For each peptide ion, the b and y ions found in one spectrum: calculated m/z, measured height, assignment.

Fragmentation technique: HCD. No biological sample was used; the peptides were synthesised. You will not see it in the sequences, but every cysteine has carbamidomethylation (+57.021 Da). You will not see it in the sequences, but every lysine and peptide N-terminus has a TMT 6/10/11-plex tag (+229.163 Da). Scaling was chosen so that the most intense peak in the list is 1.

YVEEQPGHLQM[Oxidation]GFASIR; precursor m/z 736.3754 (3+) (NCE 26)
1329.673 0.07 y12
1038.540 0.29 y9
1032.520 0.36 b7
925.456 0.43 y8
878.446 0.79 b5
797.397 0.21 y7
779.382 0.07 b11++
750.387 0.43 b4
705.864 0.36 b10++
665.340 0.50 y12++
650.362 0.29 y6
641.835 0.43 b9++
621.345 0.21 b3
588.303 0.29 y10++
585.293 1.00 b8++
492.302 0.07 b2
393.234 0.07 b1
375.235 0.07 y3
175.119 0.21 y1

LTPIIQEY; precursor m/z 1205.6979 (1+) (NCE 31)
1024.624 0.05 b7
895.581 0.13 b6
767.523 0.29 b5
762.403 0.08 y6
654.439 0.57 b4
552.266 0.02 y4
541.355 0.12 b3
444.302 1.00 b2
439.182 0.03 y3
343.254 0.01 b1
311.124 0.02 y2
182.081 0.04 y1

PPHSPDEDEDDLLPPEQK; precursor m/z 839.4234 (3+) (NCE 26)
1689.781 0.04 b13
940.567 0.04 y6
845.394 0.23 b13++
827.482 0.80 y5
788.852 0.54 b12++
732.310 0.59 b11++
730.430 0.09 y4
674.796 0.04 b10++
648.367 0.05 b4
633.377 0.02 y3
617.283 0.02 b9++
561.335 0.02 b3
552.762 0.03 b8++
504.334 0.02 y2
470.787 0.02 y6++
430.727 0.01 b6++
414.245 1.00 y5++
376.276 0.02 y1
365.718 0.05 y4++

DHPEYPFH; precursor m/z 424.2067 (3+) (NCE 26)
871.415 0.07 b5
789.357 0.04 y6
692.304 0.06 y5
563.261 0.19 y4
484.737 0.14 b6++
482.256 1.00 b2
436.211 0.32 b5++
400.198 0.23 y3
395.182 0.62 y6++
354.679 0.27 b4++
345.197 0.38 b1
303.145 0.08 y2
241.632 0.16 b2++
156.077 0.78 y1

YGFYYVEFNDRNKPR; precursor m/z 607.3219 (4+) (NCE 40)
1151.561 0.03 b7
1022.518 0.05 b6
1017.523 0.11 y14++
989.013 0.02 y13++
923.450 0.24 b5
915.478 0.09 y12++
833.947 0.22 y11++
760.387 0.70 b4
752.415 0.31 y10++
751.390 0.03 b14+++
702.881 0.26 y9++
638.360 0.18 y8++
629.430 0.02 y3
610.655 0.01 y12+++
597.323 1.00 b3
564.825 0.03 y7++
507.804 0.03 y6++
501.946 0.03 y10+++
468.923 0.01 y9+++
450.255 0.41 b2
425.909 0.11 y8+++
393.234 0.12 b1
372.240 0.08 y4++
338.872 0.01 y6+++
315.218 0.02 y3++
300.529 0.22 y5+++
272.172 0.15 y2
175.119 0.28 y1

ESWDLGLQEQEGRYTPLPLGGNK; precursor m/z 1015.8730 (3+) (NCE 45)
1287.642 0.06 b9
1158.599 0.09 b8
1030.541 0.15 b7
1024.635 0.07 y8
927.582 0.05 y7
917.457 0.45 b6
860.435 0.15 b5
814.498 0.47 y6
751.438 0.03 y12++
747.351 1.00 b4
717.446 0.09 y5
632.324 0.12 b3
604.362 0.39 y4
547.340 0.11 y3
490.319 0.12 y2
446.245 0.35 b2
376.276 0.29 y1
359.213 0.48 b1

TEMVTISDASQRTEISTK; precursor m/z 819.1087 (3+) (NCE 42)
1106.560 0.18 b8
991.533 0.13 b7
907.530 0.25 y6
904.501 0.11 b6
806.482 0.18 y5
791.417 0.53 b5
690.369 0.62 b4
677.440 0.27 y4
675.383 0.75 y10++
591.301 0.98 b3
564.355 0.67 y3
477.323 0.22 y2
460.260 0.91 b2
376.276 1.00 y1
331.218 0.49 b1

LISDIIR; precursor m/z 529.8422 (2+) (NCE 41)
884.565 0.09 b6
771.481 0.22 b5
658.397 1.00 b4
543.370 0.03 b3
456.338 0.01 b2
401.287 0.04 y3
343.254 0.02 b1
288.203 0.07 y2
175.119 0.92 y1

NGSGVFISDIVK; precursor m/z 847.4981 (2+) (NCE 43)
1350.783 0.04 y11
1318.720 0.04 b11
1219.652 0.09 b10
1206.729 0.04 y9
1106.568 0.63 b9
1050.640 0.10 y7
991.541 0.06 b8
904.509 0.22 b7
903.571 0.12 y6
791.425 0.74 b6
790.487 0.28 y5
703.455 0.12 y4
644.357 0.89 b5
588.428 0.46 y3
545.288 0.74 b4
488.267 0.32 b3
475.344 0.48 y2
401.235 0.27 b2
376.276 1.00 y1
344.213 0.50 b1

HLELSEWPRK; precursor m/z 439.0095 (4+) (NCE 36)
1031.583 0.01 y6
938.514 0.01 b6
809.472 0.01 b5
722.440 0.01 b4
693.901 0.05 y9++
637.359 0.30 y8++
609.356 0.21 b3
572.837 0.62 y7++
516.295 0.59 y6++
480.313 0.22 b2
472.779 0.09 y5++
408.258 0.28 y4++
376.276 0.10 y1
367.229 1.00 b1
361.724 0.03 b4++
315.218 0.09 y3++
305.182 0.17 b3++
240.660 0.04 b2++
184.118 0.14 b1++

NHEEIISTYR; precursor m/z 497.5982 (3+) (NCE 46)
881.473 0.04 y7
752.430 0.07 y6
739.357 0.14 b4
639.346 0.19 y5
610.315 0.20 b3
526.262 0.37 y4
481.272 0.73 b2
439.230 0.06 y3
370.182 0.23 b4++
344.213 1.00 b1
338.182 0.08 y2
305.661 0.41 b3++
241.140 0.38 b2++
175.119 0.35 y1

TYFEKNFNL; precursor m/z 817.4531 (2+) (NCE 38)
1303.688 0.20 y8
1241.693 0.03 b6
1140.625 0.17 y7
993.557 0.16 y6
864.514 0.32 y5
770.392 0.51 b4
751.906 0.63 b8++
694.884 0.34 b7++
641.350 0.37 b3
621.350 0.64 b6++
564.329 0.28 b5++
494.281 0.60 b2
331.218 1.00 b1
246.145 0.05 y2